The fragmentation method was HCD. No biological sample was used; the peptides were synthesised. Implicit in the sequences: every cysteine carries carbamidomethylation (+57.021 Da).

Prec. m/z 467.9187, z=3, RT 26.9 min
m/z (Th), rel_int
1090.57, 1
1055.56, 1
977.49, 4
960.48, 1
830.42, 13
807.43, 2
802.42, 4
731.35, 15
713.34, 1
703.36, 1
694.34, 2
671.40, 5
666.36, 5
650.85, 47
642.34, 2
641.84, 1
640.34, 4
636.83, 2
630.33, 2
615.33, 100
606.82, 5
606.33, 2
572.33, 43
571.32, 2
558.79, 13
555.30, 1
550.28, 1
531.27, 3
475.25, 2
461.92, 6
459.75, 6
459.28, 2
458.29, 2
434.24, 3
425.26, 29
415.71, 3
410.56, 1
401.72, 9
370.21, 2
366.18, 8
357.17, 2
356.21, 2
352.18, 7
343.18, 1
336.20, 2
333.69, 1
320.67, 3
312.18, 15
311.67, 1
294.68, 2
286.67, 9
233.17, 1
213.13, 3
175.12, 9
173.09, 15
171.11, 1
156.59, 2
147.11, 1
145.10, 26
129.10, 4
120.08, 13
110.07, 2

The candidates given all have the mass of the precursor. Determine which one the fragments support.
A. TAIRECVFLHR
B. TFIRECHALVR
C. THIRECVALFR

A

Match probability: 99%
Fragment assignments: 175.12 [y1], 312.18 [y2], 156.59 [y2^2], 425.26 [y3], 213.13 [y3^2], 572.33 [y4], 286.67 [y4^2], 671.40 [y5], 336.20 [y5^2], 960.48 [y7], 558.79 [y8^2], 615.33 [y9^2], 410.56 [y9^3], 650.85 [y10^2], 434.24 [y10^3], 173.09 [b2], 571.32 [b5], 731.35 [b6], 366.18 [b6^2], 830.42 [b7], 415.71 [b7^2], 977.49 [b8], 1090.57 [b9], 555.30 [y4-17], 550.28 [y8-17^2], 606.33 [y9-18^2], 606.82 [y9-17^2], 641.84 [y10-18^2], 642.34 [y10-17^2], 713.34 [b6-18], 357.17 [b6-18^2], 145.10 [a2], 703.36 [a6], 802.42 [a7], 461.92 [parent-18^3], 110.07 [Imm-H], 120.08 [Imm-F]